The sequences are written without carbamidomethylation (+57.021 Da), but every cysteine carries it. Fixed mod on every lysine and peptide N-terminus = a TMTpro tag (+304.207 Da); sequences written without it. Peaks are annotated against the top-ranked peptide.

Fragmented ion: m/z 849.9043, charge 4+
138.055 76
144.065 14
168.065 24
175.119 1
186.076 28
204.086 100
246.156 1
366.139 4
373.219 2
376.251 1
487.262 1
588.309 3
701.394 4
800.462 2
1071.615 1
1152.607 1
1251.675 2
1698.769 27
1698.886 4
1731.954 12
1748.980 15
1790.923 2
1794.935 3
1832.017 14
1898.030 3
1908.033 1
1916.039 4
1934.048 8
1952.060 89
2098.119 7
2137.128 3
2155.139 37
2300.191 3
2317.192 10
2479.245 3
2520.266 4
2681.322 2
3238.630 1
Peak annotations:
ion	m/z
y1 +R	175.119
y3 +PT	373.219
y4 +N	487.262
y5 +T	588.309
y6 +I	701.394
y7 +V	800.462
y10 +GTL	1071.615
b1 +A	376.251
ox HexNAc fragment	138.055
ox HexNAc fragment	144.065
ox HexNAc-2H2O	168.065
ox HexNAc-H2O	186.076
ox HexNAc	204.086
ox HexHexNAc	366.139
Y0	1748.980
Y1	1952.060
Y1+Fuc	2098.119
Y2	2155.139
Y3	2317.192
Y4	2479.245
Top hit: AN(HexNAc5Hex3Fuc1)STGTLVITNPTR (0.90)
Chemical formula: C132[13C]7H235N25[15N]2O69
Monoisotopic mass: 3395.5885 Da
Explained intensity: 81%
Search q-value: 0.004
From protein: Contactin-1 (Cntn1, Q63198)
Location: 493-506
Species: Rattus norvegicus
Order not shown by the fragments: N2-T4, G5-L7, P12-T13

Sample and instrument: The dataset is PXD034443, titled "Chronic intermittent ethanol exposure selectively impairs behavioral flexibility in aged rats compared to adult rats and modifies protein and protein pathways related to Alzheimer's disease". The sample was obtained from Rattus norvegicus. The sample: material: hippocampus; time: aged (70 weeks old at start); tmt mix: ethanol gavage and water gavage rats; fraction: 23. Proteolysis was carried out with trypsin. Run on Q Exactive HF.